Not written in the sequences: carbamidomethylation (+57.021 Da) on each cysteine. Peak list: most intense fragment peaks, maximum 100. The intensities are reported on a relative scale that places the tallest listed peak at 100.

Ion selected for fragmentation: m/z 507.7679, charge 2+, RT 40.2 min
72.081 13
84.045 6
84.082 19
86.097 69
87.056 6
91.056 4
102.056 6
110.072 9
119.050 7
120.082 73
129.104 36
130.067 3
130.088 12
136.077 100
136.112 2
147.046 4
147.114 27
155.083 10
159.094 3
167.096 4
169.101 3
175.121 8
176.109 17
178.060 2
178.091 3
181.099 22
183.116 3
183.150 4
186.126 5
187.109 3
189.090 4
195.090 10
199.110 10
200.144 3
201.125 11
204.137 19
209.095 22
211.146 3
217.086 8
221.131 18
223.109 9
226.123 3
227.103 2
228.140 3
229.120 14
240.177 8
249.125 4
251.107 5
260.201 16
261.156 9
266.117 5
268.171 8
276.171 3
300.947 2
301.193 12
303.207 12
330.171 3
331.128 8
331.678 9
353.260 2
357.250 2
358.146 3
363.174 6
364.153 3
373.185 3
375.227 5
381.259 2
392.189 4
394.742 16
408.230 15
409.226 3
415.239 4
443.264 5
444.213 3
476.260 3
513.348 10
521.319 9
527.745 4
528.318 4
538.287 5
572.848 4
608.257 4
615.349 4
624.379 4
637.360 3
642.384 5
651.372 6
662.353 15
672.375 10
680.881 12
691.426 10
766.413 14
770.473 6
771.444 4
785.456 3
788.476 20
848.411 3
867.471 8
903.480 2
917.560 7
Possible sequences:
1. FTDLYDIK: very likely
Molecular formula: C48H71N9O15 | Mass error: +14.1 ppm | Intensity explained: 42% | Backbone bonds with an ion: 6 of 7 | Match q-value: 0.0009 | Protein match: Clathrin heavy chain 1 (CLTC, Q00610) | Precursor neutral mass: 1013.521 Da | Peptide ends: one end was not made by the enzyme | Order not shown by the fragments: F1-T2
Annotated peaks: 84.082 -> immonium K-NH3, 86.097 -> immonium L/I, 120.082 -> immonium F, 129.104 -> y1-H2O+, 130.088 -> y1-NH3+, 136.077 -> immonium Y, 147.114 -> y1+, 221.131 -> a2+, 249.125 -> b2+, 260.201 -> y2+, 330.171 -> int(TDL), 364.153 -> b3+, 375.227 -> y3+, 538.287 -> y4+, 651.372 -> y5+, 766.413 -> y6+

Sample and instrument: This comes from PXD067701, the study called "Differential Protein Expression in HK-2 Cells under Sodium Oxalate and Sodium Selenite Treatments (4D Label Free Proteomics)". The biological material was derived from Homo sapiens. Conditions of this sample: strain: HK-2; material: cells. The sample was digested using trypsin. MS instrument: Q Exactive | fragmentation: HCD.